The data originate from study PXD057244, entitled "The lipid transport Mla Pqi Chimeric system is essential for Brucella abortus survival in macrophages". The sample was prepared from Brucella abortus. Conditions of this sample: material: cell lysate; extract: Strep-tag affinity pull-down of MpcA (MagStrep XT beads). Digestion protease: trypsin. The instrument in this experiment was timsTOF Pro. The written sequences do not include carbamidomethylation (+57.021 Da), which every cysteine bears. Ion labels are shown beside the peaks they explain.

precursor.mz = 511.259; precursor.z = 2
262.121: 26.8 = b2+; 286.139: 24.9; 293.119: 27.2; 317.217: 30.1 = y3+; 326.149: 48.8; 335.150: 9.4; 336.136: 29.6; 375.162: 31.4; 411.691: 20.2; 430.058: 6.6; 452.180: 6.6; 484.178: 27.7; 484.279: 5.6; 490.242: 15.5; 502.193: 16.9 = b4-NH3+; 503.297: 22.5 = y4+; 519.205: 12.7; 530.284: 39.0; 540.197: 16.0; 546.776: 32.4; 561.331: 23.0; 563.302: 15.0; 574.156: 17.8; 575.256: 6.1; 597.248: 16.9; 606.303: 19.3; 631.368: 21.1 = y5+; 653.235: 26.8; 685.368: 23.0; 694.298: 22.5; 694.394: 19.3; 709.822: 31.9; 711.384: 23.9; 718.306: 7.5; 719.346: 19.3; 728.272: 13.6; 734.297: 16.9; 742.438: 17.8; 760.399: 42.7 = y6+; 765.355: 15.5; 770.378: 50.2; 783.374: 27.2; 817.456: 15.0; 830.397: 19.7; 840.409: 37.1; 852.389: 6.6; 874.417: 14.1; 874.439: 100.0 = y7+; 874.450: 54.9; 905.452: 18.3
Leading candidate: FNEQWGIK
Posterior probability: 99%
Modifications: none | Theoretical neutral mass: 1020.5029 Da | Backbone bonds with an ion: 5 of 7 | Source protein: Heme transporter BhuA (BruAb1_1345, Q57CF7) | Protein positions: 501-508 | Organism: Brucella abortus | Order not fixed by the main ion series: G6-K8